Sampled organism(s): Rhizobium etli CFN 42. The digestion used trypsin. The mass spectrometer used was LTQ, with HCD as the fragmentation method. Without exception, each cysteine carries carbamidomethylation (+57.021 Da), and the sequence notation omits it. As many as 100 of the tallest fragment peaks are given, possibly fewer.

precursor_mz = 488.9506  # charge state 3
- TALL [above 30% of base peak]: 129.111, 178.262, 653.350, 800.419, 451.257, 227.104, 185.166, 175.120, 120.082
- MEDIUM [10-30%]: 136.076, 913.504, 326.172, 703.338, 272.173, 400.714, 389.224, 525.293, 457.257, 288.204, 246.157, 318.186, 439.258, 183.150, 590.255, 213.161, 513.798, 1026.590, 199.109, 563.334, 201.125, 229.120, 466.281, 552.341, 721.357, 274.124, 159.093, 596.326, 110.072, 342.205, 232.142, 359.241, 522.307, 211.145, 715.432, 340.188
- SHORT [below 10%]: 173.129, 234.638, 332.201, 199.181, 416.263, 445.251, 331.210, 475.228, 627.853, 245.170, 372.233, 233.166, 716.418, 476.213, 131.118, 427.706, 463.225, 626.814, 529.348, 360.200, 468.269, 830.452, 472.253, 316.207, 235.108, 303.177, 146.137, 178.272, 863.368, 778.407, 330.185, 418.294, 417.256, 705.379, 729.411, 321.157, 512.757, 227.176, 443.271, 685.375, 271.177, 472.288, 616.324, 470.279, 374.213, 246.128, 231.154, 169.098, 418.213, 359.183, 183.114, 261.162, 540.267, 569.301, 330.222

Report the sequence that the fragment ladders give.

The precursor at m/z 488.9506 with charge 3+ has a neutral mass of 1463.830 Da.

y-ion series, C-terminus onward, starting at 19.018 (water plus a proton):
y1 175.120: +156.102 = R
y2 232.142: +57.022 = G
y3 331.210: +99.068 = V
y4 468.269: +137.059 = H
y5 525.293: +57.024 = G
y6 596.326: +71.033 = A
y7 653.350: +57.024 = G
y8 800.419: +147.069 = F
y9 913.504: +113.085 = L/I
y10 1026.590: +113.086 = L/I
From the final y ion to the full peptide (MH+): 438.25 = a gap, not read here

b series, read from the N-terminus, beginning at a proton (1.007):
b2 211.145: +210.138 = a gap consistent with L/I + P
b3 340.188: +129.043 = E
b4 439.258: +99.070 = V
b5 552.341: +113.083 = L/I

That gives {210.138}EVLLFGAGHVGR; these steps do not settle the rest. Mass does not tell L from I, so L stands for either.

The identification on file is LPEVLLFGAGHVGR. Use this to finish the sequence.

210.138: LP, 210.137 by calculation
Calculated mass 1463.825 Da; observed 1463.830 Da.

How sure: 99%
Identified fragments: 110.072 is Imm-H | 120.082 is Imm-F | 175.120 is y1 | 183.150 is a2 | 211.145 is b2 | 232.142 is y2 | 234.638 is y4^2 | 326.172 is internal PEV | 331.210 is y3 | 340.188 is b3 | 342.205 is internal EVL | 400.714 is y8^2 | 439.258 is b4 | 451.257 is y13^3 | 457.257 is y9^2 | 468.269 is y4 | 513.798 is y10^2 | 525.293 is y5 | 552.341 is b5 | 563.334 is y11^2 | 596.326 is y6 | 627.853 is y12^2 | 653.350 is y7 | 800.419 is y8 | 913.504 is y9 | 1026.590 is y10